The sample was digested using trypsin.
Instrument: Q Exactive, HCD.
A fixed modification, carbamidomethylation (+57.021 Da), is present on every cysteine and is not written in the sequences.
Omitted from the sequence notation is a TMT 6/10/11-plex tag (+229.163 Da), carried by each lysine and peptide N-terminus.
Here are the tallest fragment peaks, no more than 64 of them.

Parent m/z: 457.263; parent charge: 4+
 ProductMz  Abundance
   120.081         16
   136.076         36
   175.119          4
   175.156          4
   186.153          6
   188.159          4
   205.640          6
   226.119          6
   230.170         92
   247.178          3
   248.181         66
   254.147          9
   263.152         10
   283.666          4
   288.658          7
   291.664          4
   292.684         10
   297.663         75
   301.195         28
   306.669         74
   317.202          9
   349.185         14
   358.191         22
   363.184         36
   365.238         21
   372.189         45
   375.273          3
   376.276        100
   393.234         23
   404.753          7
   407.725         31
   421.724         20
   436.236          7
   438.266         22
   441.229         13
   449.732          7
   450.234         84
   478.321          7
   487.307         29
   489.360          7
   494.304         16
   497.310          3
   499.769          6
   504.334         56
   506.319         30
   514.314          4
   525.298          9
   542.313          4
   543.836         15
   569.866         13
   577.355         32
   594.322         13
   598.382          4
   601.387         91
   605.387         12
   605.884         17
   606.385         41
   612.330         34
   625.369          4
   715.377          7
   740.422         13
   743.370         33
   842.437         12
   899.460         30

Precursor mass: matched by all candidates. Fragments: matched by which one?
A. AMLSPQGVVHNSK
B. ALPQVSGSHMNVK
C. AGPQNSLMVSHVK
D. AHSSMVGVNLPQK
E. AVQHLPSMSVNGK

Answer: D, AHSSMVGVNLPQK.

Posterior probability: 99%
Marked peaks:
376.276,y1
230.170,intact tag
601.387,y3
450.234,b7^2+
297.663,b4-18^2+
306.669,b4^2+
504.334,y2
372.189,b5^2+
363.184,b5-18^2+
612.330,b4
743.370,b5
899.460,b7
487.307,y2-17
301.195,y3^2+
438.266,b2
421.724,b6^2+
441.229,b7-18^2+
594.322,b4-18
842.437,b6
292.684,y3-17^2+
263.152,b3^2+
525.298,b3
254.147,b3-18^2+
715.377,a5
226.119,PQ internal
499.769,b8^2+